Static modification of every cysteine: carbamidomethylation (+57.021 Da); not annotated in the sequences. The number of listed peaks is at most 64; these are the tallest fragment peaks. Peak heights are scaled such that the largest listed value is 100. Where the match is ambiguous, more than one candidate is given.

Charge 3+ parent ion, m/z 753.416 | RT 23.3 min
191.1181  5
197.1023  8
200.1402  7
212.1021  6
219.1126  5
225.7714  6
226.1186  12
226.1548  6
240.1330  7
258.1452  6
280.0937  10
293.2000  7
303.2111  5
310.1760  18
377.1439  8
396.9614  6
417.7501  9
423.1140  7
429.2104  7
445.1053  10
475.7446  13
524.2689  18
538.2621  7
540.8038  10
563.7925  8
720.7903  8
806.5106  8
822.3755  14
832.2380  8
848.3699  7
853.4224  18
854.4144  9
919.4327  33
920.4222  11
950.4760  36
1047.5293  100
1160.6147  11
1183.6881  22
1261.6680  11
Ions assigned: y9 at 1047.5293 | y8 at 950.4760 | y7 at 853.4224 | y9 2+ at 524.2689 | y8 2+ at 475.7446 | internal-PQ at 226.1186 | y10 at 1160.6147 | y11 at 1261.6680 | internal-E[Cation:Na]Q at 280.0937 | b10-H2O 2+ at 540.8038 | b8 2+ at 417.7501 | b2-NH3 at 197.1023 | y2-H2O at 200.1402 | internal-PK at 226.1548
Potential peptides:
1. GRPKAPQVYTIPPPKEQMAK with a sodium ion in place of a proton (+21.982 Da); the site is not settled, 0.40
Precursor neutral mass: 2257.226 Da

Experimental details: The proteins were cleaved with trypsin. These are HCD spectra acquired on Q Exactive.